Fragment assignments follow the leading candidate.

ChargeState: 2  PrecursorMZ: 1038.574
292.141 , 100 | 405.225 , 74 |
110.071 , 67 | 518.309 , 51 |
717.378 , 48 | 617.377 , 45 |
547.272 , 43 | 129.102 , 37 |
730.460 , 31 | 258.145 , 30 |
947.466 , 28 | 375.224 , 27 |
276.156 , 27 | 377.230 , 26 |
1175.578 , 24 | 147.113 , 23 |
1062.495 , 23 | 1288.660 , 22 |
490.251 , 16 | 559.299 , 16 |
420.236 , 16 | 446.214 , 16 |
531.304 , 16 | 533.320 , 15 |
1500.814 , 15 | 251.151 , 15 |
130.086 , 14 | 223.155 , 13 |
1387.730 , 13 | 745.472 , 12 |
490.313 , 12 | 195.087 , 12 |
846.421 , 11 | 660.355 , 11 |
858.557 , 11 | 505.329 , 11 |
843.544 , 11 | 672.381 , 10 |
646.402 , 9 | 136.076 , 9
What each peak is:
- 147.113: y1
- 276.156: y2
- 375.224: y3
- 490.251: y4
- 547.272: y5
- 660.355: y6
- 717.378: y7
- 846.421: y8
- 947.466: y9
- 1062.495: y10
- 1175.578: y11
- 1288.660: y12
- 1387.730: y13
- 1500.814: y14
- 129.102: y1-H2O
- 130.086: y1-NH3
- 258.145: y2-H2O
- 251.151: b2-H2O
- 446.214: b4-NH3
- 559.299: b5-NH3
- 672.381: b6-NH3
- 195.087: internal GH
- 292.141: internal PGH
- 405.225: internal PGHI
- 518.309: internal PGHIL
- 617.377: internal PGHILV
- 110.071: imm. H
Candidate peptides:
#1 [+43.0058]-KPGHILVLLDTEGLGDVEK: 98%
Formula: C92H154N24O30; Theoretical neutral mass: 2075.1263 Da; Intensity explained: 81%; Source protein: Guanylate-binding protein 1 (GBP1, P32455); Residues: 88-106

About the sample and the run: Sample from Homo sapiens. Proteins were subjected to digestion with trypsin. These are HCD spectra.